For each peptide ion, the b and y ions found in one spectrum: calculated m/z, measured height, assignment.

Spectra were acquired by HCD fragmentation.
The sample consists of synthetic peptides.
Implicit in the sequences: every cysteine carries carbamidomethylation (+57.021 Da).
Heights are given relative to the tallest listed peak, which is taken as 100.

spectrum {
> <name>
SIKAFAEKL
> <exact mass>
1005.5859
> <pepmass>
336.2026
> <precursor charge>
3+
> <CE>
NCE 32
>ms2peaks
132.102 [25] = y_1+; 201.123 [18] = b_2+; 230.642 [2] = y_4++; 260.197 [100] = y_2+; 329.218 [2] = b_3+;
389.239 [26] = y_3+; 400.255 [43] = b_4+; 403.742 [10] = y_7++; 460.277 [35] = y_4+; 607.345 [15] = y_5+;
678.382 [20] = y_6+; 806.477 [3] = y_7+
}

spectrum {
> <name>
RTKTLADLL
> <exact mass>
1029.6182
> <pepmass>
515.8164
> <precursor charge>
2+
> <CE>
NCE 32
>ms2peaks
132.102 [15] = y_1+; 245.186 [20] = y_2+; 258.156 [2] = b_2+; 300.695 [3] = b_5++; 336.214 [15] = b_6++;
360.213 [2] = y_3+; 386.251 [5] = b_3+; 393.727 [100] = b_7++; 450.269 [55] = b_8++; 487.299 [6] = b_4+;
600.383 [16] = b_5+; 671.420 [35] = b_6+; 786.447 [84] = b_7+; 899.531 [16] = b_8+
}

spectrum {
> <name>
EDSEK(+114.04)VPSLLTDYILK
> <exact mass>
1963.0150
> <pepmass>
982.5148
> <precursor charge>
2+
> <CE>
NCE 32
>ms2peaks
147.113 [2] = y_1+; 245.077 [2] = b_2+; 260.197 [5] = y_2+; 332.109 [2] = b_3+; 373.281 [2] = y_3+;
461.151 [2] = b_4+; 536.344 [7] = y_4+; 651.371 [4] = y_5+; 703.289 [10] = b_5+; 752.419 [7] = y_6+;
802.358 [11] = b_6+; 865.503 [5] = y_7+; 978.587 [2] = y_8+; 1065.619 [4] = y_9+; 1162.672 [100] = y_10+;
1261.740 [16] = y_11+; 1503.878 [2] = y_12+
}

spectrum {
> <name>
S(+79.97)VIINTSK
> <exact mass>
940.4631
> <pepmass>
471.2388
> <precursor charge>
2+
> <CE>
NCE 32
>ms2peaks
147.113 [20] = y_1+; 234.145 [11] = y_2+; 267.074 [5] = b_2+; 335.193 [17] = y_3+; 338.205 [9] = y_6++;
380.158 [2] = b_3+; 449.235 [50] = y_4+; 562.320 [95] = y_5+; 675.404 [100] = y_6+; 774.472 [7] = y_7+
}

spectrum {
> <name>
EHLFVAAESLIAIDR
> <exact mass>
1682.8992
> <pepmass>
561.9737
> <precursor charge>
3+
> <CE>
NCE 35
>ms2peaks
175.119 [31] = y_1+; 267.109 [11] = b_2+; 290.146 [7] = y_2+; 294.179 [4] = y_5++; 349.187 [3] = b_6++;
380.193 [18] = b_3+; 384.706 [4] = b_7++; 403.230 [32] = y_3+; 449.227 [3] = b_8++; 474.267 [100] = y_4+;
492.743 [2] = b_9++; 527.261 [14] = b_4+; 587.351 [86] = y_5+; 626.330 [21] = b_5+; 697.367 [32] = b_6+;
700.435 [14] = y_6+; 768.404 [19] = b_7+; 787.467 [17] = y_7+; 897.446 [10] = b_8+; 916.510 [4] = y_8+;
984.479 [10] = b_9+; 987.547 [1] = y_9+; 1097.563 [2] = b_10+
}

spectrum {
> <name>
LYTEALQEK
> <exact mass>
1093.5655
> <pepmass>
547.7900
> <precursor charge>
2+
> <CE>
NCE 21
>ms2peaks
147.113 [2] = y_1+; 276.155 [3] = y_2+; 277.155 [45] = b_2+; 378.202 [7] = b_3+; 404.214 [4] = y_3+;
409.716 [8] = y_7++; 491.248 [5] = y_8++; 507.245 [2] = b_4+; 517.298 [6] = y_4+; 578.282 [2] = b_5+;
588.335 [11] = y_5+; 691.366 [2] = b_6+; 717.378 [14] = y_6+; 818.425 [100] = y_7+; 819.425 [23] = b_7+;
981.489 [10] = y_8+
}